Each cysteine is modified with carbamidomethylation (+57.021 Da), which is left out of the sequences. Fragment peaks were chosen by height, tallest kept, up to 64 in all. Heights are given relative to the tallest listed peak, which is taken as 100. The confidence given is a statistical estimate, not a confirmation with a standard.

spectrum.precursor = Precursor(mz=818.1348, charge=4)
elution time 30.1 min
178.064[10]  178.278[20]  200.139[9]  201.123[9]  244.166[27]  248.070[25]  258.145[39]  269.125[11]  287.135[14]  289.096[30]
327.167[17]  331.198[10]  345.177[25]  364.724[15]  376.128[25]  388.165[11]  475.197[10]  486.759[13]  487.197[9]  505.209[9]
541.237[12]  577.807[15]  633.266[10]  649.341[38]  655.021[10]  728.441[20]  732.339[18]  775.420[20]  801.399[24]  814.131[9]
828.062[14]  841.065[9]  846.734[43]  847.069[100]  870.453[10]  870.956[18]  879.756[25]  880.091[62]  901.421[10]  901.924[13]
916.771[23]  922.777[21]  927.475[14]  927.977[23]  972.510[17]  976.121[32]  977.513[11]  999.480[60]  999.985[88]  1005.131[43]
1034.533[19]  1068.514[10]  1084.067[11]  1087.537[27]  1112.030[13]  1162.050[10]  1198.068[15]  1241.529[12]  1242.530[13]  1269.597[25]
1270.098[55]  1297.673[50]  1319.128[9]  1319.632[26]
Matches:
- SGLSCQVGSATSHPVSCQEPIDEDQRISPK: high
Modifications: only the fixed ones; Theoretical neutral mass: 3268.5089 Da; Explained intensity: 63%; Backbone bonds with an ion: 14 of 29; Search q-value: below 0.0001; Organism: Homo sapiens; Residues the ladder does not order: S1-L3, G8-A10, T11-H13, P14-V15, S16-E19, P20-I21, E23-D24, Q25-I27, P29-K30
Labelled peaks: 244.166 -> y2, 258.145 -> b3, 327.167 -> b4-18, 331.198 -> y3, 345.177 -> b4, 364.724 -> y6^2+, 376.128 -> int SCQ, 388.165 -> int CQV, 475.197 -> int SCQV, 486.759 -> y8^2+, 487.197 -> b5-18, 505.209 -> b5, 633.266 -> b6, 649.341 -> y11^2+, 728.441 -> y6, 732.339 -> b7, 846.734 -> y23^3+, 847.069 -> y23^3+ 13C, 879.756 -> y24^3+, 880.091 -> y24^3+ 13C, 901.421 -> y15^2+, 901.924 -> y15^2+ 13C, 972.510 -> y8, 999.480 -> y17^2+, 999.985 -> y17^2+ 13C, 1087.537 -> y9, 1162.050 -> y20^2+, 1269.597 -> y23^2+, 1270.098 -> y23^2+ 13C, 1297.673 -> y11, 1319.128 -> y24^2+, 1319.632 -> y24^2+ 13C

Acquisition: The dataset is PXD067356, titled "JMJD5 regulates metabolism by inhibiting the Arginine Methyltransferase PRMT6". The study's record names Homo sapiens and Mus musculus. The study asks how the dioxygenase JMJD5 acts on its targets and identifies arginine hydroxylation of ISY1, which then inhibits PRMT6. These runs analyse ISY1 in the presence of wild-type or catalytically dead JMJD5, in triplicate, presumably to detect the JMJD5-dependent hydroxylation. Conditions of this sample: genotype: JMJD5 wild type. Proteolysis: trypsin. Instrument: Orbitrap Fusion Lumos; fragmentation: HCD.